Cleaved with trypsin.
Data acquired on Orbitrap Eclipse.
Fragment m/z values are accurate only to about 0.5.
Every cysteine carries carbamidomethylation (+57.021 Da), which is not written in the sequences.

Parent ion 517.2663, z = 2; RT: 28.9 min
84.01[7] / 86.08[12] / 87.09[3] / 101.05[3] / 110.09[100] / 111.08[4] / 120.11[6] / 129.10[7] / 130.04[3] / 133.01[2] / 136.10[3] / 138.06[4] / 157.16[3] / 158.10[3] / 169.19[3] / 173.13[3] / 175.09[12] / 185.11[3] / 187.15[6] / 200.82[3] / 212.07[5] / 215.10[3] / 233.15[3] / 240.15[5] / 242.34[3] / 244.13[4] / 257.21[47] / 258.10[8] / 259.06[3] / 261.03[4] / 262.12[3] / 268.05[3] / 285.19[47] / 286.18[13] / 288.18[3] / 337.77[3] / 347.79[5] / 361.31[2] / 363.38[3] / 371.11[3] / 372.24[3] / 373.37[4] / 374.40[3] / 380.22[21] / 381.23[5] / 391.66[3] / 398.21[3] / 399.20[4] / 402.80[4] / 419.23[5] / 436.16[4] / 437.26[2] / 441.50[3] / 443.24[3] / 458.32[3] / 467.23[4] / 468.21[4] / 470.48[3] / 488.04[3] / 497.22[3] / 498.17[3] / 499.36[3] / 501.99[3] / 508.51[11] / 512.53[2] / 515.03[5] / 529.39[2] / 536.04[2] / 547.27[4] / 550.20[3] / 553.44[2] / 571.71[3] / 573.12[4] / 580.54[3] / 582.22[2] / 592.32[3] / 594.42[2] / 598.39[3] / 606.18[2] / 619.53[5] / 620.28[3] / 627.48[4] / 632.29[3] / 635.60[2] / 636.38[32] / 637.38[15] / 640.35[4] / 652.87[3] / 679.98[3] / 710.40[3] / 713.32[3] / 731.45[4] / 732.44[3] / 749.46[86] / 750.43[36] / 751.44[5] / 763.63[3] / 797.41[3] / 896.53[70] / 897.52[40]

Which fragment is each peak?
- 175.09: y1 +R
- 436.16: y3 +CT
- 636.38: y5 +SI
- 749.46: y6 +L
- 896.53: y7 +F
- 285.19: b2 +HF
- 398.21: b3 +L
- 598.39: b5 +SI
- 157.16: y1-H2O
- 419.23: y3-NH3
- 731.45: y6-H2O
- 380.22: b3-H2O
- 257.21: a2
- 508.51: p-H2O 2+
- 86.08: immonium L/I
- 120.11: immonium F
- 381.23: b3-H2O 13C
- 637.38: y5 13C
- 750.43: y6 13C
- 897.52: y7 13C

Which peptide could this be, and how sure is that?
- HFLSICTR	0.99